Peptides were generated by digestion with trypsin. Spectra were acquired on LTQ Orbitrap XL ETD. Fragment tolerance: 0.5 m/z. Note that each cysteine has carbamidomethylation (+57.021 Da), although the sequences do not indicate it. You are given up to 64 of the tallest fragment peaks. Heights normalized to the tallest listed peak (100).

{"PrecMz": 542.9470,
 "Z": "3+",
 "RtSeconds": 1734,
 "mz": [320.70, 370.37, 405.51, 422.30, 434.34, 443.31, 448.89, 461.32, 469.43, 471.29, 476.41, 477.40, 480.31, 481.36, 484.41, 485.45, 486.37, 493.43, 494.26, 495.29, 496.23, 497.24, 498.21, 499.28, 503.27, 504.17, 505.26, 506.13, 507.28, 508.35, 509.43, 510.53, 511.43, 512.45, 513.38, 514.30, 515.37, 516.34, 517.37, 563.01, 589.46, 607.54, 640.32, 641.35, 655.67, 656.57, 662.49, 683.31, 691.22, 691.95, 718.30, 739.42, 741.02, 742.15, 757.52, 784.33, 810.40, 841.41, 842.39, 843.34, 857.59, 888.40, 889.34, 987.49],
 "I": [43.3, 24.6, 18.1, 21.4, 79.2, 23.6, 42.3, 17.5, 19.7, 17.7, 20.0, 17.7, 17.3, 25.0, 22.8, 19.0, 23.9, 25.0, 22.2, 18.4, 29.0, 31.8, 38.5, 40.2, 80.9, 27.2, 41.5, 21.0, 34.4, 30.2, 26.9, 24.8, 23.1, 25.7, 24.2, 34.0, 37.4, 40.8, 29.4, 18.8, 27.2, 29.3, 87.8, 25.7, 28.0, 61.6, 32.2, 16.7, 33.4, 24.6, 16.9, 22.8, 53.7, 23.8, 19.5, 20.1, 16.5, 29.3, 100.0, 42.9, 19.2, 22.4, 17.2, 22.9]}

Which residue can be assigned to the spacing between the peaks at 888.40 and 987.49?
Observed difference: 99.09. Matching residue: valine (V). Residue mass: 99.07.

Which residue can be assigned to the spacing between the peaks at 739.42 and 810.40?
A gap of 70.98 fits alanine (A), residue mass 71.04.

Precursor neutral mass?
It is 1625.819 Da, since (m/z − 1.00728) × 3 gives that value.

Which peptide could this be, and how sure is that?
LGDKMNASAVHGEAVK (99%)

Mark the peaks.
  503.27 y5
  640.32 y6
  320.70 y6++
  739.42 y7
  370.37 y7++
  810.40 y8
  607.54 y12++
  757.52 y15++
  505.26 y15+++
  888.40 b9
  987.49 b10
  563.01 b11++
  691.22 b14++
  741.02 b15++
  504.17 y5 isotope

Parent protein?
C2 domain-containing protein (TCDM_11424, V5B4V3), residues 86 to 101.